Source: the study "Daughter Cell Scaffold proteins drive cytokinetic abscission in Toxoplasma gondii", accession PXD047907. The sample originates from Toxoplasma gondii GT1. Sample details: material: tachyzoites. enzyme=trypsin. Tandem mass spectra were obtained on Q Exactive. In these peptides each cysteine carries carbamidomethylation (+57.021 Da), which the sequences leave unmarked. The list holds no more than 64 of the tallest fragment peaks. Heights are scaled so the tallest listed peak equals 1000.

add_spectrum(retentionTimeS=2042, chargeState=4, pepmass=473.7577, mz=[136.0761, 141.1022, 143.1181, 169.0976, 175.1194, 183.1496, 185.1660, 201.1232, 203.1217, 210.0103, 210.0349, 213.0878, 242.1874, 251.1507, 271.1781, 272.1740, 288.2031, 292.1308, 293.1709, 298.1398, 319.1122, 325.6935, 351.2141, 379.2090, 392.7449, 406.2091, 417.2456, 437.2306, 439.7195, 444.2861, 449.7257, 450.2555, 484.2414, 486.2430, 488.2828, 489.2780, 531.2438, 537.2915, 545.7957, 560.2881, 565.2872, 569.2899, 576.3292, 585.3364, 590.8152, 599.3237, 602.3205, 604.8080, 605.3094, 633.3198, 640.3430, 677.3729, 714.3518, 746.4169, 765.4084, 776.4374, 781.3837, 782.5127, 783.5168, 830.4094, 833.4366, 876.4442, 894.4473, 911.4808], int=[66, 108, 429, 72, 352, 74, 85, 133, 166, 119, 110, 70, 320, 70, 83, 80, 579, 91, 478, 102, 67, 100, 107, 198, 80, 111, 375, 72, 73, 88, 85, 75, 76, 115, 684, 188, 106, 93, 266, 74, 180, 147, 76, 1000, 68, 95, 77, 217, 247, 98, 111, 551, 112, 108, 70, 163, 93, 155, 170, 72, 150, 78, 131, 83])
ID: GAIHWLSEKDAVPAEIR [99%]
Modified residues: none | Bond coverage: 11 of 16 | From protein: glutamine--tRNA ligase (TGGT1_217460, S7V1H6) | Protein positions: 701-717 | Neutral mass: 1891.002 Da
Peaks accounted for:
  141.1022 internal-PA-CO
  169.0976 internal-PA
  175.1194 y1
  201.1232 internal-LS
  251.1507 internal-IH
  271.1781 y2-NH3
  288.2031 y2
  293.1709 y5++
  298.1398 internal-PAE
  351.2141 a4
  379.2090 b4
  417.2456 y3
  437.2306 internal-IHW
  488.2828 y4
  537.2915 a5
  560.2881 b10-H2O++
  565.2872 b5
  569.2899 b10++
  585.3364 y5
  604.8080 b11++
  605.3094 b11++ 13C
  765.4084 b7
  876.4442 b8-H2O
  894.4473 b8